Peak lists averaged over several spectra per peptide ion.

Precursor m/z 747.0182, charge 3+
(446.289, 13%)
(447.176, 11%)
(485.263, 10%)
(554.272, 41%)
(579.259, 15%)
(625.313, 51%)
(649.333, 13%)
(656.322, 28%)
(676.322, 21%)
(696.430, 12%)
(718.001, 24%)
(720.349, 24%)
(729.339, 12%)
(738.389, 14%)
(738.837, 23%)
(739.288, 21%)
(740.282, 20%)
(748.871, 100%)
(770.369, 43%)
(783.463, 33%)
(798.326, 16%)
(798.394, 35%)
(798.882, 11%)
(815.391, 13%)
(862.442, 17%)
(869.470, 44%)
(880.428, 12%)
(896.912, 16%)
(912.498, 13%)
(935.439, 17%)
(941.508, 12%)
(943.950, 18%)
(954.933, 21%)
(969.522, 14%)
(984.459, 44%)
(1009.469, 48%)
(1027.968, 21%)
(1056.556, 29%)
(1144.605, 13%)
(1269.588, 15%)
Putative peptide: SPFDYELDESSGESLHSVIK (confidence 99%)
Modified residues: none
Chemical formula: C98H147N23O37
Monoisotopic mass: 2238.0328 Da
Intensity explained: 26%
Stretches of unproven order: F3-D4, L7-S10, L15-H16, S17-K20
Marked peaks:
783.463 y7
1056.556 y10
718.001 y19+++
1027.968 y18++
739.288 b6
740.282 b6 13C
896.912 y16++
969.522 y9
446.289 y4
815.391 y15++
912.498 y8
696.430 y6
447.176 b4
485.263 y9++

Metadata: Source species: Zea mays. Precursor fragmentation: CID.